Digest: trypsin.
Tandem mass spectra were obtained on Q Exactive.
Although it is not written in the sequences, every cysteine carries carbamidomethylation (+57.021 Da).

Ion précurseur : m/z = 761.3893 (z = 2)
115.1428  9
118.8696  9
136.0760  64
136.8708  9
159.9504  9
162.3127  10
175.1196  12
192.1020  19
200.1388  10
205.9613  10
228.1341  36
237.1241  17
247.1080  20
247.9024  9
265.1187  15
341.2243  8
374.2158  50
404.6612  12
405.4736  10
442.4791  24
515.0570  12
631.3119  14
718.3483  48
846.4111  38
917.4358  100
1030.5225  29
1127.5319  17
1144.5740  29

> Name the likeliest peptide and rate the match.
YTLNLAQSAADQAR, 0.99

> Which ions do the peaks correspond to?
136.08 = Y immonium, 175.12 = y(1), 200.14 = LN-CO internal, 228.13 = LN internal, 237.12 = a(2), 247.11 = b(2)-H2O, 265.12 = b(2), 374.22 = y(3), 631.31 = y(6), 718.35 = y(7), 846.41 = y(8), 917.44 = y(9), 1030.52 = y(10), 1127.53 = y(11)-NH3, 1144.57 = y(11)